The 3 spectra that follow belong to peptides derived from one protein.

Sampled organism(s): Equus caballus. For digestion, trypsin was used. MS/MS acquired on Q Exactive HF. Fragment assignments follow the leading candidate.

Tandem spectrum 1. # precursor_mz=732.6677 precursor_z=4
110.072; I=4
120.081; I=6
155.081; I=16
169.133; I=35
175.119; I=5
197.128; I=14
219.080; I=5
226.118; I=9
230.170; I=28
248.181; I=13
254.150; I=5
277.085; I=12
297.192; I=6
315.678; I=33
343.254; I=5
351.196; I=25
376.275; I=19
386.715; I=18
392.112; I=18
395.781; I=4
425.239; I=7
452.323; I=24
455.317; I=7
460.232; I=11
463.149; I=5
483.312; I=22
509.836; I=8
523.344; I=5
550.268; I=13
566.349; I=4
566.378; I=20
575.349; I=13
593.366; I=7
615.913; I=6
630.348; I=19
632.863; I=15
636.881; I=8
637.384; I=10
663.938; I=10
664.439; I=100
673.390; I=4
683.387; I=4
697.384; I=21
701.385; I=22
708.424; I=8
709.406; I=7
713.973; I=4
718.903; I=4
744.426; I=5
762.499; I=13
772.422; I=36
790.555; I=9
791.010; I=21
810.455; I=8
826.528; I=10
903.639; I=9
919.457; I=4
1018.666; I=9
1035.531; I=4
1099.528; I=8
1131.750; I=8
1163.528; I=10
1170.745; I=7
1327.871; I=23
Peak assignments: 376.275 is y1 | 790.555 is y3 | 395.781 is y3²⁺ | 903.639 is y4 | 452.323 is y4²⁺ | 1018.666 is y5 | 509.836 is y5²⁺ | 1131.750 is y6 | 566.378 is y6²⁺ | 615.913 is y7²⁺ | 1327.871 is y8 | 664.439 is y8²⁺ | 713.973 is y9²⁺ | 762.499 is y10²⁺ | 791.010 is y11²⁺ | 826.528 is y12²⁺ | 483.312 is b3 | 630.348 is b4 | 701.385 is b5 | 772.422 is b6 | 919.457 is b7 | 1163.528 is b9 | 566.349 is b4-CH4SO | 637.384 is b5-CH4SO | 708.424 is b6-CH4SO | 1099.528 is b9-CH4SO | 455.317 is a3 | 673.390 is a5 | 744.426 is a6 | 155.081 is int. GP | 169.133 is int. PV-CO | 197.128 is int. PV | 219.080 is int. M(+15.99)A | 226.118 is int. AGP | 254.150 is int. GPV | 277.085 is int. M(+15.99)E | 392.112 is int. M(+15.99)ED | 425.239 is int. PVLD | 463.149 is int. AM(+15.99)ED | 230.170 is cleaved tag
Candidate: (+229.16)-GPVM(+15.99)AAM(+15.99)EDLAGPVPVLDLGK(+229.16)K(+229.16)
Estimated probability: 0.99
Other candidates: n/a

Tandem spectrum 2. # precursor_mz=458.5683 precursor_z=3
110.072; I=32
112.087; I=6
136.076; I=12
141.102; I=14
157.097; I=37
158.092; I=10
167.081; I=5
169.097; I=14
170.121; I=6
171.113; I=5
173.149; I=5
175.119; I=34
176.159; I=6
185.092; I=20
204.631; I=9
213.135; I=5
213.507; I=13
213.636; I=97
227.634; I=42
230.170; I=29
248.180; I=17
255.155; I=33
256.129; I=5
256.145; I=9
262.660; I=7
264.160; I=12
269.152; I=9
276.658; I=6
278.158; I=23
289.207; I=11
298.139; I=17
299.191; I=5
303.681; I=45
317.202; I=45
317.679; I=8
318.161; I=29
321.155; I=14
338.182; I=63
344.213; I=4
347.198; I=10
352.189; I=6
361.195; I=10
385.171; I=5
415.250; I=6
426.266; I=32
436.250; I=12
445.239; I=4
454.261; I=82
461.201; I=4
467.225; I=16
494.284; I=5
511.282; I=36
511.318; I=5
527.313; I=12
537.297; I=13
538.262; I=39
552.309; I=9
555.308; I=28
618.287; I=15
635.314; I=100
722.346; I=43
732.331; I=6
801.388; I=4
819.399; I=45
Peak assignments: 175.119 is y1 | 338.182 is y2 | 467.225 is y3 | 538.262 is y4 | 635.314 is y5 | 318.161 is y5²⁺ | 722.346 is y6 | 819.399 is y7 | 317.202 is b1 | 454.261 is b2 | 227.634 is b2²⁺ | 555.308 is b3 | 278.158 is b3²⁺ | 158.092 is y1-NH3 | 321.155 is y2-NH3 | 618.287 is y5-NH3 | 801.388 is y7-H2O | 436.250 is b2-H2O | 537.297 is b3-H2O | 269.152 is b3-H2O²⁺ | 317.679 is b4-H2O²⁺ | 361.195 is b5-H2O²⁺ | 445.239 is b7-H2O²⁺ | 289.207 is a1 | 426.266 is a2 | 527.313 is a3 | 141.102 is int. PA-CO | 157.097 is int. PS-CO | 167.081 is int. PS-H2O | 169.097 is int. PA | 185.092 is int. PS | 256.129 is int. SPA | 298.139 is int. PAE | 385.171 is int. SPAE | 461.201 is int. PAEY | 110.072 is Imm-H | 112.087 is Imm-R-NH3 | 136.076 is Imm-Y | 230.170 is cleaved tag
Candidate: (+229.16)-SHTPSPAEYR
Estimated probability: 0.99
Other candidates: n/a

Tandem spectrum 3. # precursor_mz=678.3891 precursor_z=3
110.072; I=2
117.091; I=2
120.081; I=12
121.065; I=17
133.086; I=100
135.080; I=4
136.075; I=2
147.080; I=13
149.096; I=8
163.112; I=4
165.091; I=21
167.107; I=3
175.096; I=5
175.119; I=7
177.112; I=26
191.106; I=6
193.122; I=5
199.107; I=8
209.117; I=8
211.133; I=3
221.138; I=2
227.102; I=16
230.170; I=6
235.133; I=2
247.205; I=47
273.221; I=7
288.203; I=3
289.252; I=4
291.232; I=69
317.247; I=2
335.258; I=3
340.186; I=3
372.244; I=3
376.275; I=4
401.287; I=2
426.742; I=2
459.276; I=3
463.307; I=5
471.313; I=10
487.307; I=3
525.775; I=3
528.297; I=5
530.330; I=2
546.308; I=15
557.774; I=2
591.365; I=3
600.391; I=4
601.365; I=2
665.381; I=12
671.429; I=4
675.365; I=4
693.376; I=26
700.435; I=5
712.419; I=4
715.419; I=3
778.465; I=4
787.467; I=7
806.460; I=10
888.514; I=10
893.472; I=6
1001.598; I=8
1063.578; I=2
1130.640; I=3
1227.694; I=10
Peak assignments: 175.119 is y1 | 288.203 is y2 | 401.287 is y3 | 530.330 is y4 | 700.435 is y6 | 787.467 is y7 | 888.514 is y8 | 1001.598 is y9 | 1130.640 is y10 | 1227.694 is y11 | 459.276 is b3 | 546.308 is b4 | 693.376 is b5 | 806.460 is b6 | 528.297 is b4-H2O | 675.365 is b5-H2O | 665.381 is a5 | 778.465 is a6 | 340.186 is int. IPE | 120.081 is Imm-F | 230.170 is cleaved tag
Candidate: (+229.16)-AGTSFIPELTSGLELLR
Estimated probability: 0.99
Other candidates: n/a
Another precursor seems to contribute: (+229.16)-SGILAAESIFNQLTSENLQSK(+229.16) [z=4] - 376.275 is y1 | 463.307 is y2 | 487.307 is b3 | 591.365 is y3 | 600.391 is b4 | 671.429 is b5

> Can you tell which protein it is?
Myozenin 3 (MYOZ3, F7CA91).

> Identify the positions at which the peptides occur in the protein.
GPVMAAMEDLAGPVPVLDLGKK (8-29), SHTPSPAEYR (207-216), AGTSFIPELTSGLELLR (237-253).

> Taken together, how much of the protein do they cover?
covered=49; length=275 residues; coverage=18%